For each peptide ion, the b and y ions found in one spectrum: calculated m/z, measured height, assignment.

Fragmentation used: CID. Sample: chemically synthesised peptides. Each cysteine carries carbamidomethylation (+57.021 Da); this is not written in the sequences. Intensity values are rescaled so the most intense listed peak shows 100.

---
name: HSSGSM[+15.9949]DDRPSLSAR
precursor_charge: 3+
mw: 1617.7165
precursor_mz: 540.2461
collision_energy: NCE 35
masses: [167.098,175.119,185.079,225.098,246.156,267.156,302.113,312.130,315.682,333.188,369.152,393.733,451.246,456.184,495.191,508.760,533.304,543.717,582.277,587.233,603.219,625.793,630.357,654.304,687.291,697.820,718.246,722.810,741.336,786.458,833.273,901.485,1086.427]
heights: [1,1,1,7,1,1,1,1,1,1,1,17,100,1,3,3,2,1,1,1,1,1,5,16,1,47,20,4,53,1,2,1,1]
ion: ["y3²⁺","y1","b4²⁺","b2","y2","y5²⁺","b6²⁺","b3","y6²⁺","y3","b4","y7²⁺","y8²⁺","b5","b9²⁺","y9²⁺","y5","b10²⁺","y10²⁺","b11²⁺","b6","y11²⁺","y6","y12²⁺","b13²⁺","y13²⁺","b7","b14²⁺","y14²⁺","y7","b8","y8","b10"]

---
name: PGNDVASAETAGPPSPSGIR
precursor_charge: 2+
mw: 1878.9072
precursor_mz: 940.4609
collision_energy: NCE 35
masses: [269.124,288.203,345.224,384.151,432.257,483.220,520.280,529.309,554.257,616.341,620.320,641.289,699.355,712.326,713.394,806.402,810.447,841.369,863.424,867.468,942.416,1013.453,1039.553,1070.475,1167.528,1168.596,1239.633,1264.580,1326.665,1351.612,1397.702,1448.665,1496.770,1535.697,1592.719,1611.797,1705.803,1725.840]
heights: [2,1,2,19,1,7,1,22,8,3,1,3,1,5,8,2,90,16,1,100,1,20,44,20,2,43,22,1,50,12,52,1,15,3,1,3,8,1]
ion: ["b3","y2","y3","b4","y4","b5","y11²⁺","y5","b6","y6","y13²⁺","b7","y15²⁺","b8","y7","y17²⁺","y8","b9","y18²⁺","y9","b10","b11","y11","b12","b13","y12","y13","b14","y14","b15","y15","b16","y16","b17","b18","y17","b19","y18"]

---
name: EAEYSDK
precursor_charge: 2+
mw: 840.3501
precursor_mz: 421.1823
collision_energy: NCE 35
masses: [147.113,201.087,262.140,321.142,330.130,349.172,512.235,580.225,641.278,695.252,712.315]
heights: [6,4,23,17,1,100,77,28,10,7,4]
ion: ["y1","b2","y2","y5²⁺","b3","y3","y4","b5","y5","b6","y6"]